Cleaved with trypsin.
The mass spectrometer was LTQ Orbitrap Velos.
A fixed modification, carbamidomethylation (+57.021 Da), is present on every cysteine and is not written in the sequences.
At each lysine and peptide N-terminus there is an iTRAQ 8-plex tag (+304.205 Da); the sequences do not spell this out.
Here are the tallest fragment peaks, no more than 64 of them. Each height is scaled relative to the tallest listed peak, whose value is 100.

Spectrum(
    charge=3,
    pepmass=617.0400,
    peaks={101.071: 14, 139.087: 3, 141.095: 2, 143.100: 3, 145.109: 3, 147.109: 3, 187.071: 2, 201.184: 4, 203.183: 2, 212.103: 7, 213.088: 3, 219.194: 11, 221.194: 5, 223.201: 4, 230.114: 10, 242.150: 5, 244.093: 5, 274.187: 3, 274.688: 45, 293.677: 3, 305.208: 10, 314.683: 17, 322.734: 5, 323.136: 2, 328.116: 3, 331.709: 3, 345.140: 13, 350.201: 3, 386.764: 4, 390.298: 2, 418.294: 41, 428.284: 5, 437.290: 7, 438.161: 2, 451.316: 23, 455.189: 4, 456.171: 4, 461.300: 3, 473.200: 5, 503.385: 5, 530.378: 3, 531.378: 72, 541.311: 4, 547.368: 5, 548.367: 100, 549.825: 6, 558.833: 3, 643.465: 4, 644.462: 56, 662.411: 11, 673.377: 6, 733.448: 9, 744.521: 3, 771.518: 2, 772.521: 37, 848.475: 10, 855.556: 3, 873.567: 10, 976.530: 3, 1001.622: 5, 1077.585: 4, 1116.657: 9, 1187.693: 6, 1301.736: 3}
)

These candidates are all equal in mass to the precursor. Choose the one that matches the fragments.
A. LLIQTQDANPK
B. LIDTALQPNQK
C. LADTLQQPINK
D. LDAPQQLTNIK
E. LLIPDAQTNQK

LLIQTQDANPK, option A.

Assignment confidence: 99%
Fragment ions: 101.07 [imm. Q], 187.07 [int. DA], 212.10 [int. NP], 230.11 [int. QT], 242.15 [int. IQ], 244.09 [int. QD], 274.69 [y2²⁺], 331.71 [y3²⁺], 345.14 [int. TQD], 390.30 [a1], 418.29 [b1], 451.32 [y1], 473.20 [int. QTQD], 503.39 [a2], 531.38 [b2], 548.37 [y2], 644.46 [b3], 662.41 [y3], 733.45 [y4], 744.52 [a4], 772.52 [b4], 848.48 [y5], 855.56 [b5-H2O], 873.57 [b5], 976.53 [y6], 1001.62 [b6], 1077.59 [y7], 1116.66 [b7], 1187.69 [b8], 1301.74 [b9]